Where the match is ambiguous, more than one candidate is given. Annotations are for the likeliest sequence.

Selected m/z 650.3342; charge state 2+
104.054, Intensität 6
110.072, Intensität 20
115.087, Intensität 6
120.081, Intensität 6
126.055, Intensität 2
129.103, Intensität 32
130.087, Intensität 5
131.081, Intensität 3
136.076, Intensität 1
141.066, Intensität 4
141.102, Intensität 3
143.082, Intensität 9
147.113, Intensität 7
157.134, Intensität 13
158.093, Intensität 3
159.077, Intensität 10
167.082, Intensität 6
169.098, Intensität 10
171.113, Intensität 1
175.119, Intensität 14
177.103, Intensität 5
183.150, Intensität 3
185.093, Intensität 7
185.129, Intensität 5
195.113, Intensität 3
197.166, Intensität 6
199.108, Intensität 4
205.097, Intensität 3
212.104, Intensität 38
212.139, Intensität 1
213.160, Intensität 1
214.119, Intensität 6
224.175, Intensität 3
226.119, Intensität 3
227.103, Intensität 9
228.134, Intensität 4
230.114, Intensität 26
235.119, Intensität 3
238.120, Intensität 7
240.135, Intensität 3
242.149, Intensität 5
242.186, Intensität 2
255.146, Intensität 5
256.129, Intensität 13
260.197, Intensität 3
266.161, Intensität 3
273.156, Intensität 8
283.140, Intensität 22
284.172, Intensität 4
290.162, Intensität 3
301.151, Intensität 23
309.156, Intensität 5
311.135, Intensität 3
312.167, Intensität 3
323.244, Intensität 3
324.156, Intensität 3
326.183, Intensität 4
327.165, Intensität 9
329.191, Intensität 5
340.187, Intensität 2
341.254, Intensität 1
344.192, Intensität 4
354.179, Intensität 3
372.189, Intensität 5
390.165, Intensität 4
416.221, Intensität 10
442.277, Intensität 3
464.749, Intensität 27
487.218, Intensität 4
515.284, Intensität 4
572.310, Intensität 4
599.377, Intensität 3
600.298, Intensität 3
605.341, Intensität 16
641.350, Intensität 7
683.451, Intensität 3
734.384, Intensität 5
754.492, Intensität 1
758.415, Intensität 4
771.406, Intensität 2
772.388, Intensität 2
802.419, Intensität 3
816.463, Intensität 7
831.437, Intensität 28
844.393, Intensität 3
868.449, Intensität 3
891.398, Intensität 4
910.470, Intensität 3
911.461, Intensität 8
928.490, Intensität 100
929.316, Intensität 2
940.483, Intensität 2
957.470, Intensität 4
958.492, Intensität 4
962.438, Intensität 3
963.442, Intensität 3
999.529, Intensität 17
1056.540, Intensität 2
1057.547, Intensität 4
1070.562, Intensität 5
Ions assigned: 175.119 -> y1 +R; 329.191 -> y3 +GP; 442.277 -> y4 +I; 605.341 -> y5 +Y; 734.384 -> y6 +E; 831.437 -> y7 +P; 416.221 -> y7++; 928.490 -> y8 +P; 464.749 -> y8++; 999.529 -> y9 +A; 1070.562 -> y10 +A; 159.077 -> b2 +AS; 230.114 -> b3 +A; 301.151 -> b4 +A; 372.189 -> b5 +A; 158.093 -> y1-NH3; 255.146 -> y2-NH3; 312.167 -> y3-NH3; 911.461 -> y8-NH3; 141.066 -> b2-H2O; 212.104 -> b3-H2O; 283.140 -> b4-H2O; 354.179 -> b5-H2O; 131.081 -> a2; 273.156 -> a4; 344.192 -> a5; 115.087 -> internal AA-CO; 141.102 -> internal AP-CO; 143.082 -> internal AA; 169.098 -> internal AP; 171.113 -> internal IG; 195.113 -> internal PP; 199.108 -> internal PE-CO; 214.119 -> internal AAA; 227.103 -> internal PE; 240.135 -> internal AAP; 324.156 -> internal PPE; 390.165 -> internal PEY; 487.218 -> internal PPEY; 136.076 -> immonium Y
Peptide matches: {"ASAAAPPEYIGPR": "90%"}
PTMs: none
Elemental formula: C58H90N16O18
Calculated mass: 1298.6619 Da
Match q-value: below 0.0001
From protein: SEP-domain-containing protein (NCU01100, Q1K877)
Residues whose order the peaks leave open: A1-S2, G11-P12

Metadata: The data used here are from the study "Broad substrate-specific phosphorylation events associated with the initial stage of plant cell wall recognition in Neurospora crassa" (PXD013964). The sample was sourced from Neurospora crassa. The sample: strain: FGSC 2489; genotype: wild type; medium: Vogel's salts, pre-grown on 2% sucrose; treatment: D-galacturonic acid + L-rhamnose; dose: 1 mM each; time: 2 minute. Proteolysis: trypsin. Mass spectrometer: Q Exactive.